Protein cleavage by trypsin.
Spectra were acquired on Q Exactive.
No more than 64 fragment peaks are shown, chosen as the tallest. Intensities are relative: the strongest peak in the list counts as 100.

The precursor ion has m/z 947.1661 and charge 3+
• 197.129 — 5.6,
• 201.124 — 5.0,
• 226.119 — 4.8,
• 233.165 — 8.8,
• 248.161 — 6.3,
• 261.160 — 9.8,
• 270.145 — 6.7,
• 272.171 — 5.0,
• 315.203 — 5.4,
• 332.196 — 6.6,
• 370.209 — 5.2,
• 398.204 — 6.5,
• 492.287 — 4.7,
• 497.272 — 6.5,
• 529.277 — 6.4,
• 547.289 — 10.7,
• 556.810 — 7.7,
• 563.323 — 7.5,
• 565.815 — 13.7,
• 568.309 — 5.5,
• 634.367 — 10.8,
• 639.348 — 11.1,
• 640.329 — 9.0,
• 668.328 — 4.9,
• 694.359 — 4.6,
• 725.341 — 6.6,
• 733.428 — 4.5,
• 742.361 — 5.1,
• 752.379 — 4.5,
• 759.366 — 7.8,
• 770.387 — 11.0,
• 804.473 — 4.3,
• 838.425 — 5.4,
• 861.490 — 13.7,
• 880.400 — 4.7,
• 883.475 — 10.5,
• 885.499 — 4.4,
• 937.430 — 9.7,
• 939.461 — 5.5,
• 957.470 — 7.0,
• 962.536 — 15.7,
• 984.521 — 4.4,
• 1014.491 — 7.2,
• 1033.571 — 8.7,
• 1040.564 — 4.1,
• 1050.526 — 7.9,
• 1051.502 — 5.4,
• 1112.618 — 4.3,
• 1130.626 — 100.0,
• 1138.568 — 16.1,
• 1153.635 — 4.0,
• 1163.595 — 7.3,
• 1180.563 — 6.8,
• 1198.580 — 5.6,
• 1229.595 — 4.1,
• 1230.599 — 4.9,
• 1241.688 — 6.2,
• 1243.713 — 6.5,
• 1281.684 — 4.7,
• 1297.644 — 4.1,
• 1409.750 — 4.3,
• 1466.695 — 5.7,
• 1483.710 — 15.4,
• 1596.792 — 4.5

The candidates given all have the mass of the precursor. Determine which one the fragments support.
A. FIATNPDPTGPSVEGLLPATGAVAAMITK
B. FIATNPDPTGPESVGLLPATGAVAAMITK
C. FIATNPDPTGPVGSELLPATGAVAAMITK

Option: A; peptide: FIATNPDPTGPSVEGLLPATGAVAAMITK. In terms of matched b and y ions, the counts are 22 for A, 20 for B and 20 for C.

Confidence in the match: 99%
Peak labels: 233.17 a2, 248.16 y2, 261.16 b2, 270.15 int. PAT, 332.20 b3, 398.20 int. PATGA, 492.29 y4, 497.27 int. PATGAV, 529.28 b5-H2O, 547.29 b5, 556.81 y12-H2O 2+, 563.32 y5, 565.82 y12 2+, 634.37 y6, 733.43 y7, 759.37 b7, 804.47 y8, 861.49 y9, 939.46 b9-H2O, 957.47 b9, 962.54 y10, 1014.49 b10, 1033.57 y11, 1112.62 y12-H2O, 1130.63 y12, 1180.56 b12-H2O, 1198.58 b12, 1243.71 y13, 1297.64 b13, 1466.70 b15-NH3, 1483.71 b15, 1596.79 b16